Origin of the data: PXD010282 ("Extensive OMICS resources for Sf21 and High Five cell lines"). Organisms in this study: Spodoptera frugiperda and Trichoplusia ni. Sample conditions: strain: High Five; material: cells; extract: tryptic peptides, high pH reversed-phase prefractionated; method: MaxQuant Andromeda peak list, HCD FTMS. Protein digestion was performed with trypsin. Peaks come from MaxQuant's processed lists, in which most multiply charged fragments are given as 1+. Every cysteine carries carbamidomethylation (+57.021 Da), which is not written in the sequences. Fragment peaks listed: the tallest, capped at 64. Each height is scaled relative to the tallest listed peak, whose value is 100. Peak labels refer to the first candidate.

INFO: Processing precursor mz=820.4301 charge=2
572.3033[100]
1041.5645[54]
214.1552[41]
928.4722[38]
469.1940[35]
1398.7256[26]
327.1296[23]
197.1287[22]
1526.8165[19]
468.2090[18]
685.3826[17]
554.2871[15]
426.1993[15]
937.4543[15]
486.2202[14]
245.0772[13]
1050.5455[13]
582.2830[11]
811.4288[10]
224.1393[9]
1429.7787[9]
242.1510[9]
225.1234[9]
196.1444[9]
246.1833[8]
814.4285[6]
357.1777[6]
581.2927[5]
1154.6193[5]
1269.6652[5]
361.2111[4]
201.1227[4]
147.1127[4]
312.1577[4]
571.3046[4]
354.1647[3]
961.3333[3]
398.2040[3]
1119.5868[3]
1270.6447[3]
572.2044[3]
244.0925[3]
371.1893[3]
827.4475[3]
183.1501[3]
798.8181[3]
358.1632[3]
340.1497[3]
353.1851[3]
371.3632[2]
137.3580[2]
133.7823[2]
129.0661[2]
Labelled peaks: 147.1127 -> y1, 246.1833 -> y2, 361.2111 -> y3, 572.3033 -> y5, 685.3826 -> y6, 814.4285 -> y7, 928.4722 -> y8, 1041.5645 -> y9, 1154.6193 -> y10, 1269.6652 -> y11, 1398.7256 -> y12, 242.1510 -> b2, 371.1893 -> b3, 486.2202 -> b4, 554.2871 -> y5-H2O, 224.1393 -> b2-H2O, 225.1234 -> b2-NH3, 353.1851 -> b3-H2O, 354.1647 -> b3-NH3, 468.2090 -> b4-H2O, 469.1940 -> b4-NH3, 581.2927 -> b5-H2O, 582.2830 -> b5-NH3, 937.4543 -> b8-H2O, 1050.5455 -> b9-H2O, 214.1552 -> a2, 811.4288 -> parent-H2O++, 244.0925 -> internal NE, 245.0772 -> internal ED, 327.1296 -> internal PND, 340.1497 -> internal IED-H2O, 357.1777 -> internal INE, 358.1632 -> internal IED, 426.1993 -> internal PNDV
ID: QIEDIINELPNDVK
Confidence: 99%
Chemical formula: C71H118N18O26
Calculated mass: 1638.8465 Da
Precursor error: -0.5 ppm
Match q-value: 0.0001
Protein match: Arginyl-tRNA--protein transferase 1 (LOC113492486, A0A7E5VBU5)
Position in protein: 234-247